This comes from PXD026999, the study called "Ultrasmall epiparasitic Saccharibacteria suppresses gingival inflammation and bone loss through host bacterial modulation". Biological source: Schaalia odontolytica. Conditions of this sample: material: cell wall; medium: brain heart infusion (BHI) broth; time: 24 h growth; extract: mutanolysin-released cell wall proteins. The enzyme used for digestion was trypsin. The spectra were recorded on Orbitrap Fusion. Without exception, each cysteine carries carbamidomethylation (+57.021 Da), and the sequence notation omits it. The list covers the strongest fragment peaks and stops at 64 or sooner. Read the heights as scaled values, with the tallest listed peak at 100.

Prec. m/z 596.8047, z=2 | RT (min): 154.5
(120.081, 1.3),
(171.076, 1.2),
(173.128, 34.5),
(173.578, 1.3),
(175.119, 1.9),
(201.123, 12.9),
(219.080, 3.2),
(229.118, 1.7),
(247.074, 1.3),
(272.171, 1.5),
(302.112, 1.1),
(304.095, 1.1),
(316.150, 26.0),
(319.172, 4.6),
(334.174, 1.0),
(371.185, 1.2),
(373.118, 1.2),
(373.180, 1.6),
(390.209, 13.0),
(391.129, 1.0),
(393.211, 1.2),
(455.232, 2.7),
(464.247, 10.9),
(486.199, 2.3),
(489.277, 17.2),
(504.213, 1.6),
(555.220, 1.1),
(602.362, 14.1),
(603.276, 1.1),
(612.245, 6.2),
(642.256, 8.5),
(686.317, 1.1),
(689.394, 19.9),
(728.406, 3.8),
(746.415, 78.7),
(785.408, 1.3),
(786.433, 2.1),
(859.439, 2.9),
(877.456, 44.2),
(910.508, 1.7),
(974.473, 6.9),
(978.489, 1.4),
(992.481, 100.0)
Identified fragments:
mz,ion
175.119,y1+ +R
319.172,y3+ +GS
390.209,y4+ +A
489.277,y5+ +V
602.362,y6+ +L
689.394,y7+ +S
746.415,y8+ +G
877.456,y9+ +M
992.481,y10+ +D
201.123,b2+ +SL
316.150,b3+ +D
504.213,b5+ +MG
373.180,y4-NH3+
728.406,y8-H2O+
859.439,y9-H2O+
974.473,y10-H2O+
486.199,b5-H2O+
686.317,b7-H2O+
173.128,a2+
219.080,int DM-CO
229.118,int LD
247.074,int DM
304.095,int DMG
391.129,int DMGS
Plausible peptides:
  SLDMGSLVAGSR | 0.99
Molecular formula: C48H85N15O18S
Calculated monoisotopic mass: 1191.5918 Da
Intensity explained: 89%
Bond coverage: 9 of 11
Precursor neutral mass: 1191.595 Da